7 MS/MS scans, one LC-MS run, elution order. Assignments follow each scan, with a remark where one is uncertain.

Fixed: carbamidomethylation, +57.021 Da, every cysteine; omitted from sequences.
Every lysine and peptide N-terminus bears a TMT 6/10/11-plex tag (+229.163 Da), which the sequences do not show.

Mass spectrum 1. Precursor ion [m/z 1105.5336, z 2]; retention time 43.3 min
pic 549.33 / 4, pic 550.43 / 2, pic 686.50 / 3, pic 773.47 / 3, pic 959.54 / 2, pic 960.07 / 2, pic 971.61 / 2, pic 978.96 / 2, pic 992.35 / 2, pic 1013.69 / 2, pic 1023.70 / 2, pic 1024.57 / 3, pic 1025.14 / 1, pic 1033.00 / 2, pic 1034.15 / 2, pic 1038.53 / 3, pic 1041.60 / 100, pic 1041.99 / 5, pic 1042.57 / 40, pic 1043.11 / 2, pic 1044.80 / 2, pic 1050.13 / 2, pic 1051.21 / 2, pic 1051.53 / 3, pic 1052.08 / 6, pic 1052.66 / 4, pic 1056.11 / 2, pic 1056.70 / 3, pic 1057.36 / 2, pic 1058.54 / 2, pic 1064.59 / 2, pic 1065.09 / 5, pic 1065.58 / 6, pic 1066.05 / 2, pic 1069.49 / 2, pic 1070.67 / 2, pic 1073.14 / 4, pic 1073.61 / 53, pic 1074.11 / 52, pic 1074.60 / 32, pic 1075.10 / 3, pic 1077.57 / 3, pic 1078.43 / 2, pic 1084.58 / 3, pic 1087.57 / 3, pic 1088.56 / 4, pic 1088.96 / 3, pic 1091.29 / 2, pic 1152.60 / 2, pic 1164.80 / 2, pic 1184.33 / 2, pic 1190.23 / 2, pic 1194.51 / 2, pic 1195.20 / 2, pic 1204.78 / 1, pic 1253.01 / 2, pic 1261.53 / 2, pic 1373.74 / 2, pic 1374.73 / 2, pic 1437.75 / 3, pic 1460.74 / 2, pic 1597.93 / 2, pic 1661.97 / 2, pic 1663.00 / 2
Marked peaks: none
Likeliest peptide: unidentified

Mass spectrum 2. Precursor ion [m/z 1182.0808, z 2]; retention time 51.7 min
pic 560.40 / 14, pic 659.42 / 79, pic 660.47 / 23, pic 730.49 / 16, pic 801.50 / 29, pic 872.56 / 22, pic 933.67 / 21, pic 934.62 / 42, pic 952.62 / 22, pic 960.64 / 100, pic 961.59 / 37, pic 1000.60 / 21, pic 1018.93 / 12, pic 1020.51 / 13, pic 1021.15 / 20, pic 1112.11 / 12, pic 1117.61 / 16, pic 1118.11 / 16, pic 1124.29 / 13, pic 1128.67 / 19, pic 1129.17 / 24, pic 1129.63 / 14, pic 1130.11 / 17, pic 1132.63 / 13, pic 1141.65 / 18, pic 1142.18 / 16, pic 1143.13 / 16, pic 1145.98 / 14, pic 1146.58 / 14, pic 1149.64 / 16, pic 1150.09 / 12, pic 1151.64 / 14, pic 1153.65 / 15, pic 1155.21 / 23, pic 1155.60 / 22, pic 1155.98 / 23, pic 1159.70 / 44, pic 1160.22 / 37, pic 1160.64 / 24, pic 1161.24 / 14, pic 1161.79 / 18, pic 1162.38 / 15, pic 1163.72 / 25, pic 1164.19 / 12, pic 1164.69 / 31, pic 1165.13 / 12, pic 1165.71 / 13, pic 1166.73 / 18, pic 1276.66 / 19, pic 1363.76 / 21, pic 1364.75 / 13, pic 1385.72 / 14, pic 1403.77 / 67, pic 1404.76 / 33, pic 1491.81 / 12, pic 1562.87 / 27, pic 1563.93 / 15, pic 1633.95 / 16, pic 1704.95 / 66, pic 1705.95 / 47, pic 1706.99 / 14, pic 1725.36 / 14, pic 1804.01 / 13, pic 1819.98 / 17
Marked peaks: 560.40 y(5) | 960.64 y(8) | 1363.76 y(11) | 1491.81 y(12) | 1562.87 y(13) | 1633.95 y(14) | 1704.95 y(15) | 1819.98 y(16) | 659.42 b(4) | 730.49 b(5) | 801.50 b(6) | 872.56 b(7) | 1000.60 b(8) | 1403.77 b(11) | 1804.01 b(14) | 1385.72 b(11)-H2O | 1132.63 a(9) | 660.47 b(4) isotope | 961.59 y(8) isotope | 1364.75 y(11) isotope | 1404.76 b(11) isotope | 1563.93 y(13) isotope | 1705.95 y(15) isotope
Likeliest peptide: TNVDAAAQCQN[Deamidated]WTITLGNR (near certain, 98%)

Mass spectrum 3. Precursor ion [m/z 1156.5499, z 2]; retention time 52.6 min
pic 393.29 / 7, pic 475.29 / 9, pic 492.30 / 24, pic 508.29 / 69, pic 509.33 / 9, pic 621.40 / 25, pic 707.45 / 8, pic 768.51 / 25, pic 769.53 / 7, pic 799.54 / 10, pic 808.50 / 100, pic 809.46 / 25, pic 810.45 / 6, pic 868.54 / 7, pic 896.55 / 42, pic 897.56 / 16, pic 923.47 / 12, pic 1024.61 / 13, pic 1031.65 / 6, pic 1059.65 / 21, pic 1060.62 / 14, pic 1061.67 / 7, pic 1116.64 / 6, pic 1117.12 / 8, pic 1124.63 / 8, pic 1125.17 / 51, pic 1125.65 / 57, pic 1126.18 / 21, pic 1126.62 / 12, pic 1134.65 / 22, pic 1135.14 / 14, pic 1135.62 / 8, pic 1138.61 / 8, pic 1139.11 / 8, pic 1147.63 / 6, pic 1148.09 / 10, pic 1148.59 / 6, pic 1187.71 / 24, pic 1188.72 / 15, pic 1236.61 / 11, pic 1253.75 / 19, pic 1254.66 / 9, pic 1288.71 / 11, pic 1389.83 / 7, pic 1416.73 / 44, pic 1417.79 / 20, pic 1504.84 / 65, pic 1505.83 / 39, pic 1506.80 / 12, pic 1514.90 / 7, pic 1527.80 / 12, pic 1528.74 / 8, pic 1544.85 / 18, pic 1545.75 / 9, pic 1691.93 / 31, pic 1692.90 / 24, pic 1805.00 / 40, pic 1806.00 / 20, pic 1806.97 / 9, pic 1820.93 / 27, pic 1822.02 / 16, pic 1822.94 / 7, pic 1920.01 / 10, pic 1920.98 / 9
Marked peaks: 492.30 y(4) | 707.45 y(6) | 808.50 y(7) | 923.47 y(8) | 1024.61 y(9) | 1125.65 y(10) | 1253.75 y(11) | 1416.73 y(12) | 1544.85 y(13) | 1691.93 y(14) | 1805.00 y(15) | 1920.01 y(16) | 393.29 b(1) | 508.29 b(2) | 621.40 b(3) | 768.51 b(4) | 896.55 b(5) | 1059.65 b(6) | 1187.71 b(7) | 1288.71 b(8) | 1389.83 b(9) | 1504.84 b(10) | 1820.93 b(13) | 475.29 y(4)-NH3 | 1236.61 y(11)-NH3 | 1527.80 y(13)-NH3 | 868.54 a(5) | 1031.65 a(6) | 1147.63 p-H2O^2 | 509.33 b(2) isotope | 769.53 b(4) isotope | 809.46 y(7) isotope | 897.56 b(5) isotope | 1060.62 b(6) isotope | 1188.72 b(7) isotope | 1254.66 y(11) isotope | 1417.79 y(12) isotope | 1505.83 b(10) isotope | 1528.74 y(13)-NH3 isotope | 1545.75 y(13) isotope | 1692.90 y(14) isotope | 1806.00 y(15) isotope | 1822.02 b(13) isotope | 1920.98 y(16) isotope
Likeliest peptide: YDIFQYQTTN[Deamidated]TTNPGYR (near certain, 98%)

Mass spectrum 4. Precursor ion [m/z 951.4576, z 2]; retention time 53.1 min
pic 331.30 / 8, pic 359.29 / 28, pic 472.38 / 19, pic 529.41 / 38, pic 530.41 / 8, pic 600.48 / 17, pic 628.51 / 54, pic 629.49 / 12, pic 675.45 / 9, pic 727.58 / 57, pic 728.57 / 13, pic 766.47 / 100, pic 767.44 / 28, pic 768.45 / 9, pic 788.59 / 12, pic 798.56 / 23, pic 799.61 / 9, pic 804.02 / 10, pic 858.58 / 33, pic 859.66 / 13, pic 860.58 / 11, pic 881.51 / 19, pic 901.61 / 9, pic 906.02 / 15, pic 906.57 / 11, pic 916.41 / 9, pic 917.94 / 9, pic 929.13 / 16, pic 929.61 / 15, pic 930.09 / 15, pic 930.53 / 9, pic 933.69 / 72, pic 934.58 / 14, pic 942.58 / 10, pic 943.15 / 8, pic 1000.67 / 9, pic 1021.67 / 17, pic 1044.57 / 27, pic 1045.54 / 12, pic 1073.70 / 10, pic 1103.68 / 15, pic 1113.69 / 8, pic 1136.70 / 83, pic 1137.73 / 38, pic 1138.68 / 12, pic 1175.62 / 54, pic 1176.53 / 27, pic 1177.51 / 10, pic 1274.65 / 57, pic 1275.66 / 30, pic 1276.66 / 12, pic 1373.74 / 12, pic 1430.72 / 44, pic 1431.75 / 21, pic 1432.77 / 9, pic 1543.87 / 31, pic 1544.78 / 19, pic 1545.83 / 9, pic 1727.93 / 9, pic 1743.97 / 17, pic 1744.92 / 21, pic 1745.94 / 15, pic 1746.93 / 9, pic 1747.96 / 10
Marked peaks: 766.47 y(6) | 881.51 y(7) | 1044.57 y(8) | 1175.62 y(9) | 1274.65 y(10) | 1373.74 y(11) | 1430.72 y(12) | 1543.87 y(13) | 472.38 b(2) | 529.41 b(3) | 628.51 b(4) | 727.58 b(5) | 858.58 b(6) | 1021.67 b(7) | 1136.70 b(8) | 1727.93 b(13) | 331.30 a(1) | 600.48 a(4) | 359.29 b(1) or y(3) | 942.58 p-H2O^2 | 530.41 b(3) isotope | 629.49 b(4) isotope | 728.57 b(5) isotope | 767.44 y(6) isotope | 859.66 b(6) isotope | 1045.54 y(8) isotope | 1137.73 b(8) isotope | 1176.53 y(9) isotope | 1275.66 y(10) isotope | 1431.75 y(12) isotope | 1544.78 y(13) isotope
Likeliest peptide: ELGVVMYN[Deamidated]CSCLAR (near certain, 98%)

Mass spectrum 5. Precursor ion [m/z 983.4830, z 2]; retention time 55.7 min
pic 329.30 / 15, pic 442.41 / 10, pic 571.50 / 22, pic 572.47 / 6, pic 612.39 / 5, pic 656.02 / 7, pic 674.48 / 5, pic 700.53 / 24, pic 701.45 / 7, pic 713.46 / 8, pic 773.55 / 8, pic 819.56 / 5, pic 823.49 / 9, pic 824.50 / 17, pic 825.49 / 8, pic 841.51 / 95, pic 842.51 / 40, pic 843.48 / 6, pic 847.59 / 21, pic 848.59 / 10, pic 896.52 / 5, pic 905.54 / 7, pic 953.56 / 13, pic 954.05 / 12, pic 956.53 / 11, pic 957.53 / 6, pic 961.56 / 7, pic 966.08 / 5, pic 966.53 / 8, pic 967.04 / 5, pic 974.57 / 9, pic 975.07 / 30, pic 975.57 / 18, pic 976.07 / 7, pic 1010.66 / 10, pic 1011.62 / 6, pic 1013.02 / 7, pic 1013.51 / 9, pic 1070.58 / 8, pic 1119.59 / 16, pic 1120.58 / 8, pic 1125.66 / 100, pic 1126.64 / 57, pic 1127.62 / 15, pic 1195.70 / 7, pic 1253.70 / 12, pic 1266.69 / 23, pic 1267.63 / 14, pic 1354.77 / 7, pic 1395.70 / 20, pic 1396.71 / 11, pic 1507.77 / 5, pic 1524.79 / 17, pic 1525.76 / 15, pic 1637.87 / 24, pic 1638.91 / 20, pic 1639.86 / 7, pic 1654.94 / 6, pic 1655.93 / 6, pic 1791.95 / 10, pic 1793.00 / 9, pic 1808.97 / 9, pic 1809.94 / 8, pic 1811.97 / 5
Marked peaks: 612.39 y(4) | 713.46 y(5) | 841.51 y(6) | 956.53 y(7) | 1119.59 y(8) | 1266.69 y(9) | 1395.70 y(10) | 1524.79 y(11) | 1637.87 y(12) | 329.30 b(1) | 442.41 b(2) | 571.50 b(3) | 700.53 b(4) | 847.59 b(5) | 1010.66 b(6) | 1125.66 b(7) | 1253.70 b(8) | 1354.77 b(9) | 1654.94 b(11) | 1791.95 b(12) | 896.52 b(12)^2 | 823.49 y(6)-H2O | 824.50 y(6)-NH3 | 1507.77 y(11)-NH3 | 974.57 p-H2O^2 | 572.47 b(3) isotope | 701.45 b(4) isotope | 825.49 y(6)-NH3 isotope | 842.51 y(6) isotope | 848.59 b(5) isotope | 957.53 y(7) isotope | 1011.62 b(6) isotope | 1120.58 y(8) isotope | 1126.64 b(7) isotope | 1267.63 y(9) isotope | 1396.71 y(10) isotope | 1525.76 y(11) isotope | 1638.91 y(12) isotope | 1655.93 b(11) isotope | 1793.00 b(12) isotope
Likeliest peptide: VIEEFYN[Deamidated]QTWNHR (near certain, 99%)

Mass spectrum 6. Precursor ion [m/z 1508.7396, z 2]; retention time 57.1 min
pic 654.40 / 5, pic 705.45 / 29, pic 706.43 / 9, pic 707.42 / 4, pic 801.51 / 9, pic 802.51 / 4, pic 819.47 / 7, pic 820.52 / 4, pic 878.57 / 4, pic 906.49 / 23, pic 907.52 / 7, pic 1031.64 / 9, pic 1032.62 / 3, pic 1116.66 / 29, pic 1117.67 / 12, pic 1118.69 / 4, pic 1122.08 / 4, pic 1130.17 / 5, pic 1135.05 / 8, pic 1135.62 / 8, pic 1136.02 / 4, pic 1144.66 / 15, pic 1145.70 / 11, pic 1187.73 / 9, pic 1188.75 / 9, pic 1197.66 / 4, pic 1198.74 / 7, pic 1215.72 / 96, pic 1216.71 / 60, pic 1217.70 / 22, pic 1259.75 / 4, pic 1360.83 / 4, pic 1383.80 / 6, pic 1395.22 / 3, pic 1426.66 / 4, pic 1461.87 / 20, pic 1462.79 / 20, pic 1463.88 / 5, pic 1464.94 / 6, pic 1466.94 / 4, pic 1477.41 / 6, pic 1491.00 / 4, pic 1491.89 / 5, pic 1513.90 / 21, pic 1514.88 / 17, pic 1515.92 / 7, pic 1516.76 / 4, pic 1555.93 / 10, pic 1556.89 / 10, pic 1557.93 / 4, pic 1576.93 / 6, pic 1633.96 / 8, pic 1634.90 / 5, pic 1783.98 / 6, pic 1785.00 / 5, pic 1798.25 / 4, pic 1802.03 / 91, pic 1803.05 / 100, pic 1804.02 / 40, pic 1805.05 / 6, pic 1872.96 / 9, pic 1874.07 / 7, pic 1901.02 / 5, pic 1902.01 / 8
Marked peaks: 654.40 y(3) | 1031.64 y(6) | 1144.66 y(7) | 1259.75 y(8) | 1360.83 y(9) | 1461.87 y(10) | 1576.93 y(11) | 1633.96 y(12) | 1802.03 y(14) | 1901.02 y(15) | 705.45 b(5) | 819.47 b(6) | 906.49 b(7) | 1116.66 b(9) | 1215.72 b(10) | 1383.80 b(12) | 1555.93 b(14) | 1872.96 b(17) | 1783.98 y(14)-H2O | 1197.66 b(10)-H2O | 1198.74 b(10)-NH3 | 878.57 a(7) | 1187.73 a(10) | 801.51 y(4) or b(6)-H2O | 706.43 b(5) isotope | 820.52 b(6) isotope | 907.52 b(7) isotope | 1032.62 y(6) isotope | 1117.67 b(9) isotope | 1145.70 y(7) isotope | 1216.71 b(10) isotope | 1462.79 y(10) isotope | 1556.89 b(14) isotope | 1634.90 y(12) isotope | 1803.05 y(14) isotope | 1874.07 b(17) isotope
Likeliest peptide: MTAGDNSPLVPAGDTTN[Deamidated]ITEFYN[Deamidated]K (near certain, 98%)

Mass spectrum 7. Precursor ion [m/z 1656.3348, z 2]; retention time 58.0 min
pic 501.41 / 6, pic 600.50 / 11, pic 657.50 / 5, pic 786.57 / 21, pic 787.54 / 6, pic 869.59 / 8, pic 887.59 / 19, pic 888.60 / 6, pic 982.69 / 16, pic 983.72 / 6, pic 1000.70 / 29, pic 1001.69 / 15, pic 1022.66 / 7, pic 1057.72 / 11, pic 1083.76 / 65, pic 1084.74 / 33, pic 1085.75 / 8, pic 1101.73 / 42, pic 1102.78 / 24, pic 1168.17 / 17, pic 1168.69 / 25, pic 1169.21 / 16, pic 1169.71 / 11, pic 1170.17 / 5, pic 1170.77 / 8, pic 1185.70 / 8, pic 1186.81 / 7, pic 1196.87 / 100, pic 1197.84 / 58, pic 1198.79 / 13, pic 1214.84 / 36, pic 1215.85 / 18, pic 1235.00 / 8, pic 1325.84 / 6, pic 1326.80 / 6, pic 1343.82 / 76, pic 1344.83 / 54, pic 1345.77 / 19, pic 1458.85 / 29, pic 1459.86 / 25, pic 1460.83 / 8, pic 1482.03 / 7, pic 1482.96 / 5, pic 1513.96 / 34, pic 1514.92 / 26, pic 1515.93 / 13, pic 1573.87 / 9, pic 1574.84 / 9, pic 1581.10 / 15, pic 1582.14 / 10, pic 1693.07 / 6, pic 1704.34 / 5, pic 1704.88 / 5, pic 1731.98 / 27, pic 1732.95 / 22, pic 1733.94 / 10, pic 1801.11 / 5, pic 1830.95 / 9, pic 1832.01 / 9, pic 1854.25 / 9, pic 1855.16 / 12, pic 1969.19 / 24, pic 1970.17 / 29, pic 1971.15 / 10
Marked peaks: 1022.66 y(7) | 1185.70 y(8) | 1343.82 y(10) | 1458.85 y(11) | 1573.87 y(12) | 1731.98 y(14) | 1830.95 y(15) | 501.41 b(3) | 600.50 b(4) | 657.50 b(5) | 786.57 b(6) | 887.59 b(7) | 1000.70 b(8) | 1101.73 b(9) | 1214.84 b(10) | 1482.03 b(13) | 1581.10 b(14) | 1854.25 b(17) | 1969.19 b(18) | 1168.69 y(8)-NH3 | 1325.84 y(10)-H2O | 869.59 b(7)-H2O | 982.69 b(8)-H2O | 1083.76 b(9)-H2O | 1196.87 b(10)-H2O | 787.54 b(6) isotope | 888.60 b(7) isotope | 983.72 b(8)-H2O isotope | 1001.69 b(8) isotope | 1084.74 b(9)-H2O isotope | 1102.78 b(9) isotope | 1197.84 b(10)-H2O isotope | 1215.85 b(10) isotope | 1344.83 y(10) isotope | 1459.86 y(11) isotope | 1482.96 b(13) isotope | 1574.84 y(12) isotope | 1582.14 b(14) isotope | 1732.95 y(14) isotope | 1832.01 y(15) isotope | 1855.16 b(17) isotope | 1970.17 b(18) isotope
Likeliest peptide: AEAVGETLTLPGLVSADN[Deamidated]GTYTCEAANK (near certain, 98%)

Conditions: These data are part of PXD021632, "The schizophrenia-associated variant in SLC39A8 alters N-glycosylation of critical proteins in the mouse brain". Conditions of this sample: organism: Mus musculus; material: cerebral cortex; time: adult; extract: N-glycopeptides (HILIC and multi-lectin enrichment, PNGase F deglycosylated); fraction: 8. The sample was digested using trypsin. For these measurements the instrument was Orbitrap Fusion Lumos and fragmentation was done by CID. Expect fragment mass errors of up to 0.5 m/z.